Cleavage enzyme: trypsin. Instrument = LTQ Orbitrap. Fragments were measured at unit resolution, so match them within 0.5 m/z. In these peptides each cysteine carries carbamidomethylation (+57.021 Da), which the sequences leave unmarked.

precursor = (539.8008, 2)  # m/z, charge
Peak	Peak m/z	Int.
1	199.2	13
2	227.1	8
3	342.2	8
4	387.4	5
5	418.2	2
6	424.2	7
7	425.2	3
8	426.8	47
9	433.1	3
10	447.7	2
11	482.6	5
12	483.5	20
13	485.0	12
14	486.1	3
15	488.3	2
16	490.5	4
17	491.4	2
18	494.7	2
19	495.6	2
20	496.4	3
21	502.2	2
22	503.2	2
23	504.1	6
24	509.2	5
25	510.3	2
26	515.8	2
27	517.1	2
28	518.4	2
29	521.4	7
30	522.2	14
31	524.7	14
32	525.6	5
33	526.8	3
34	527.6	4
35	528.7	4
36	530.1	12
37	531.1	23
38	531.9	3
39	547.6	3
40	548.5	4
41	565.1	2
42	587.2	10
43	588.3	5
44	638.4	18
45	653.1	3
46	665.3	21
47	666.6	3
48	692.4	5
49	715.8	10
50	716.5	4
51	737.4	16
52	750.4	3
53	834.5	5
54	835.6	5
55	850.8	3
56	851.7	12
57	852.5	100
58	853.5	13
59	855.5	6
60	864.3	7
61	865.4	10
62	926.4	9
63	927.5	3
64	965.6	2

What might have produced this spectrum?
LIDVNHYAK[Label:13C(6)]
Confidence: confident

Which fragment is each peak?
* 638.4 = y(5)
* 737.4 = y(6)
* 852.5 = y(7)
* 426.8 = y(7)++
* 965.6 = y(8)
* 483.5 = y(8)++
* 342.2 = b(3)
* 692.4 = b(6)
* 855.5 = b(7)
* 926.4 = b(8)
* 834.5 = y(7)-H2O
* 199.2 = a(2)
* 531.1 = precursor-H2O++
* 853.5 = y(7) isotope
* 927.5 = b(8) isotope

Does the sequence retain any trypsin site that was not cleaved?
No, none.

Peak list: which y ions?
y5, y6, y7 and y8.